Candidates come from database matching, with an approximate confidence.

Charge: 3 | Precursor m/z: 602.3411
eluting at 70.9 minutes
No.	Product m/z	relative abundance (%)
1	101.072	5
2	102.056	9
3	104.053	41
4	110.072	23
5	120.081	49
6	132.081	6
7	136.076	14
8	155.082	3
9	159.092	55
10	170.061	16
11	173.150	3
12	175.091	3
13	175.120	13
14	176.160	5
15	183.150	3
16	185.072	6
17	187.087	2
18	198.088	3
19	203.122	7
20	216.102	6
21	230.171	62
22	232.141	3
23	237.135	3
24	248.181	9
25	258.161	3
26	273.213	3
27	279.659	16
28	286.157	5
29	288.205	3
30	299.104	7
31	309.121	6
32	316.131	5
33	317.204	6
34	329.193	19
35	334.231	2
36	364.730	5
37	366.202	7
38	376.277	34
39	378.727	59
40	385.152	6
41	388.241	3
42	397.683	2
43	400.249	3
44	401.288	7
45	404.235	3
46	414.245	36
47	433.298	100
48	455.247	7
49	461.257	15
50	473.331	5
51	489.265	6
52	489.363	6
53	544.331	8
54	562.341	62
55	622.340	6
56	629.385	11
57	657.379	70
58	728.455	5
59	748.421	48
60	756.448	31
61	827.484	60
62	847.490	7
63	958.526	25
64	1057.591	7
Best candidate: [+229.1629]-SSGPVVAMVWEGK[+229.1629] - high
PTMs: a TMT 6/10/11-plex tag on the N-terminus and a TMT 6/10/11-plex tag on K13; Elemental formula: C76[13C]8H135N17[15N]2O22S; Calculated monoisotopic mass: 1803.9959 Da; Mass error: +3.1 ppm; Cleavages seen: 11 of 12; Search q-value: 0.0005; Protein match: Nucleoside diphosphate kinase (LOC100696772, A0A669C4A3); Residues: 70-82; Termini: one end was not made by the enzyme; Stretches of unproven order: P4-V5
Fragment annotation: 376.28 (y1) | 433.30 (y2) | 562.34 (y3) | 748.42 (y4) | 847.49 (y5) | 317.20 (b1) | 404.24 (b2) | 461.26 (b3) | 657.38 (b5) | 756.45 (b6) | 827.48 (b7) | 958.53 (b8) | 1057.59 (b9) | 544.33 (y3-H2O) | 366.20 (y4-NH3++) | 629.39 (a5) | 728.46 (a6) | 155.08 (GP internal) | 258.16 (VW-CO internal) | 286.16 (VW internal) | 316.13 (WE internal) | 102.06 (imm E) | 104.05 (imm M) | 159.09 (imm W) | 230.17 (cleaved tag)

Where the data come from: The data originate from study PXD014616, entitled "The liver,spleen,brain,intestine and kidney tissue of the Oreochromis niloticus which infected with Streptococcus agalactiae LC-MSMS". Source species: Oreochromis niloticus niloticus. Tissue lysis in urea/SDS, reduction, alkylation, trypsin digestion, TMT labelling, pooling, high-pH reversed-phase fractionation, then nanoLC C18 with Q Exactive MS/MS (m/z 350-1300). Sample conditions: fraction: 5. Enzyme used for proteolysis: trypsin. For these measurements the instrument was Q Exactive and fragmentation was done by HCD.